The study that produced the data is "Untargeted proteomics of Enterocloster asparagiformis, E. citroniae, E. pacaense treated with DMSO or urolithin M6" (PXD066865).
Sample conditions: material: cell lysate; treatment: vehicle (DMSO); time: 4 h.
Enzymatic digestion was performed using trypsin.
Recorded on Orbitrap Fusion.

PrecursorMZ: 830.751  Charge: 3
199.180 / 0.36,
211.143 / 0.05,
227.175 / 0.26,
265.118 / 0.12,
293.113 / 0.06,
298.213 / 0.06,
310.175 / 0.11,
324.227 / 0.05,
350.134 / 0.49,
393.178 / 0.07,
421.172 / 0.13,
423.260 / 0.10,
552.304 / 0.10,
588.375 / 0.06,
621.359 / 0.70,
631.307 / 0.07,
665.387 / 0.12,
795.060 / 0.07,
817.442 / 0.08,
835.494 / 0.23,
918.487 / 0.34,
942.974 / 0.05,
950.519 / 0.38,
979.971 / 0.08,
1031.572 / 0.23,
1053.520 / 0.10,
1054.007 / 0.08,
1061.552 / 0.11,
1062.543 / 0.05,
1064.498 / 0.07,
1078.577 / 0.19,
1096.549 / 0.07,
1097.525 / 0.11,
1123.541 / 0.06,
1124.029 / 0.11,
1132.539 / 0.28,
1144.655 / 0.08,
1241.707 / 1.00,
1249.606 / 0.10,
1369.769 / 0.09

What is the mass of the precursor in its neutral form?
Neutral mass = 3 × (m/z − 1.00728) = 2489.231 Da.

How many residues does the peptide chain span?
22 residues.

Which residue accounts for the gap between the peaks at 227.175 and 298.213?
Delta = 71.038; match: alanine (A) (residue mass 71.037).

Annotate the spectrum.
{"199.180": "a2", "227.175": "b2", "298.213": "b3", "310.175": "y2", "423.260": "y3", "552.304": "y4", "665.387": "y5", "835.494": "y7", "950.519": "y8", "979.971": "y17++", "1061.552": "y9-NH3", "1078.577": "y9", "1123.541": "y20-H2O++", "1124.029": "y20-NH3++", "1132.539": "y20++", "1249.606": "b12"}

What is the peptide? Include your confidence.
LLASFGKDTSDNYQDGLLELYK
Certainty: very high

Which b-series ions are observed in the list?
b2, b3 and b12.